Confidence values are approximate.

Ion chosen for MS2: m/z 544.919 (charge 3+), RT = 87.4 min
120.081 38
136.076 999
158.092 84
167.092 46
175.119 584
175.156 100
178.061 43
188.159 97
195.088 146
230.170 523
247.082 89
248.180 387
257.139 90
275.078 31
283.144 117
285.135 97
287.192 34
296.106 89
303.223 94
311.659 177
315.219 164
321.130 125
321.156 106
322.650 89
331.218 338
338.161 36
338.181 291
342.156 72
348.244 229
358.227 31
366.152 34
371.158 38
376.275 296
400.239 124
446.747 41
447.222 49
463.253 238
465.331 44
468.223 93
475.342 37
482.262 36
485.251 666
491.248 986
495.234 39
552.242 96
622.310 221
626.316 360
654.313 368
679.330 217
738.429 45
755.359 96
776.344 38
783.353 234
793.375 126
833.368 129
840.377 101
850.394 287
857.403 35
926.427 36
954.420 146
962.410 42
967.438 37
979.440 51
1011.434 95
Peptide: (tmt)-TC(cam)YEGNGHFYR [almost certain, 99%]
Modifications: a TMT 6/10/11-plex tag on the N-terminus and carbamidomethylation on C2
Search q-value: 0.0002
Protein: Urokinase-type plasminogen activator (PLAU, P00749)
Measured neutral mass: 1631.735 Da
Stretches of unproven order: none
Labelled peaks: 175.119 y1; 338.181 y2; 485.251 y3; 622.310 y4; 311.659 y4^2+; 679.330 y5; 793.375 y6; 850.394 y7; 979.440 y8; 331.218 b1; 491.248 b2; 654.313 b3; 783.353 b4; 840.377 b5; 954.420 b6; 1011.434 b7; 158.092 y1-NH3; 321.156 y2-NH3; 468.223 y3-NH3; 776.344 y6-NH3; 833.368 y7-NH3; 962.410 y8-NH3; 303.223 a1; 463.253 a2; 626.316 a3; 755.359 a4; 926.427 a6; 167.092 internal GH-CO; 195.088 internal GH; 257.139 internal HF-CO; 285.135 internal HF; 342.156 internal GHF; 366.152 internal GNGH; 120.081 immonium F; 136.076 immonium Y; 230.170 tag ion

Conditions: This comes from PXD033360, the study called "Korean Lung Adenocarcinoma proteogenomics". The biological material was derived from Homo sapiens. Sample details: material: lung tissue; clinical group: never-smoker lung adenocarcinoma without EGFR or ALK alteration; extract: tryptic peptides, high-pH reversed-phase fraction, global proteome; fraction: 4. Digestion of the proteins employed trypsin. The instrument was Q Exactive, and the fragmentation method was HCD.